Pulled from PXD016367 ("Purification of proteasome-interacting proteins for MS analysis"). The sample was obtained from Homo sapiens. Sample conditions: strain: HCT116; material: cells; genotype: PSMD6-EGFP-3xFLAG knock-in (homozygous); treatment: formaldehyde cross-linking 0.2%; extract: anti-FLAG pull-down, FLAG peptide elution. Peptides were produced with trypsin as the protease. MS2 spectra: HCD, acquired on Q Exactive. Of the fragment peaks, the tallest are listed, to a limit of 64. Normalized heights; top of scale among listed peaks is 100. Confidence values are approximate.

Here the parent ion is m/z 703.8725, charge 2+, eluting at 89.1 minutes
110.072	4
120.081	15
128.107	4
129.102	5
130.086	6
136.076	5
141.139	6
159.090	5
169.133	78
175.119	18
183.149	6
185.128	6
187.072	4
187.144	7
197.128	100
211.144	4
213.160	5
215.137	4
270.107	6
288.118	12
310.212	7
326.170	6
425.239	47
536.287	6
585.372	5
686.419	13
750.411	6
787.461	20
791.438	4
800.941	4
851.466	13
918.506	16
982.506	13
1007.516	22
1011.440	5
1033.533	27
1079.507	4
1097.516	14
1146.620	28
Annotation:
ion	m/z
y1	175.119
y4	536.287
y6	750.411
y7	851.466
y8	982.506
b2	197.128
b3	310.212
b4	425.239
y5-CH4SO	585.372
y6-CH4SO	686.419
y8-CH4SO	918.506
y9-CH4SO	1033.533
y10-CH4SO	1146.620
a2	169.133
internal-AL	185.128
internal-TL-CO	187.144
internal-TL	215.137
Assignment: (+26)-VALDMTTLTIM(ox)R (prob. 0.90)
Modifications: an acetaldehyde adduct on the N-terminus and oxidation on M11 | Theoretical neutral mass: 1405.7309 Da | Bond coverage: 7 of 11 | Protein's organism: Homo sapiens | Order taken from the database: V1-A2, T7-L8, T9-M11